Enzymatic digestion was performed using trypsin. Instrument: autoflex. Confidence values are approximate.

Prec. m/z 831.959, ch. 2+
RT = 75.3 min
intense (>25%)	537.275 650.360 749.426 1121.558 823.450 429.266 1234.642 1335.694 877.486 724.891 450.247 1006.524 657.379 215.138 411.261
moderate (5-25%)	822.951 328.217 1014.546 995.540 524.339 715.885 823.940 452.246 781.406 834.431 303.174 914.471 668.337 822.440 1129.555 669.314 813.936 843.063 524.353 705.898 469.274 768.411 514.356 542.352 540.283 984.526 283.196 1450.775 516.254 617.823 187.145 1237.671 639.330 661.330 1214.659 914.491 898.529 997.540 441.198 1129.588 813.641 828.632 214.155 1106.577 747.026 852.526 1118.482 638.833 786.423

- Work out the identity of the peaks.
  {"303.174": "y2", "450.247": "y3", "537.275": "y4", "650.360": "y5", "749.426": "y6", "877.486": "y7", "1006.524": "y8", "1121.558": "y9", "1234.642": "y10", "617.823": "y10++", "1335.694": "y11", "668.337": "y11++", "724.891": "y12++", "215.138": "b2", "328.217": "b3", "429.266": "b4", "542.352": "b5", "657.379": "b6", "786.423": "b7", "914.491": "b8", "715.885": "y12-H2O++", "411.261": "b4-H2O", "524.339": "b5-H2O", "768.411": "b7-H2O", "995.540": "b9-H2O", "187.145": "a2", "514.356": "a5", "822.951": "p-H2O++", "823.450": "p-NH3++"}

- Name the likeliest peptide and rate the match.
  #1 TLLTLDEQVLSFQR (confidence 99%)

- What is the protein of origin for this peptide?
  Signal-induced proliferation-associated protein 1 (SIPA1, Q96FS4), residues 320 to 333.

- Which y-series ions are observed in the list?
  y2, y3, y4, y5, y6, y7, y8, y9, y10, y11 and y12.

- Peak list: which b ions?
  b2, b3, b4, b5, b6, b7 and b8.